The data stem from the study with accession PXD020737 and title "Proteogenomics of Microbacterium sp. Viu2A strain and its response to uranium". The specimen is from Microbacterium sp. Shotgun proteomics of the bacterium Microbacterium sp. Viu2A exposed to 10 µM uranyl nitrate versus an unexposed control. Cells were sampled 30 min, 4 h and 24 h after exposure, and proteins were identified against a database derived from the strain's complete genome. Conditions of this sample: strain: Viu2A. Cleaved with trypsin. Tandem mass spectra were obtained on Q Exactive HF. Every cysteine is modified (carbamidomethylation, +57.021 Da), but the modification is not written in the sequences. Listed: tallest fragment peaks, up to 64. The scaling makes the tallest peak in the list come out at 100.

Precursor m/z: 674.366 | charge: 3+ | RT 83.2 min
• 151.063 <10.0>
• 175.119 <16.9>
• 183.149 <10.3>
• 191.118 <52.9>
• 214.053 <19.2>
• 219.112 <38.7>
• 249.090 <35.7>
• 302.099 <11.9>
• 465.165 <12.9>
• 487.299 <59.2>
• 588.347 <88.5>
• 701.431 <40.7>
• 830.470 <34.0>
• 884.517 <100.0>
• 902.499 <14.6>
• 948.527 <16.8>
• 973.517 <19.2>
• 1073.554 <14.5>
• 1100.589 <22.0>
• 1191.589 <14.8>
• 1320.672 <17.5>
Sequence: FAYTRPIVAGDELTAQLR
Confidence: 0.90
Not ruled out: none close
Modified residues: none; Intensity explained: 60%; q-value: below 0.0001; Observed mass: 2020.076 Da
Fragment annotation: 588.347 [y5]; 487.299 [y4]; 191.118 [a2]; 701.431 [y6]; 219.112 [b2]; 830.470 [y7]; 1320.672 [b12]; 175.119 [y1]; 948.527 [b8]; 1073.554 [y10]; 302.099 [internal-GDE]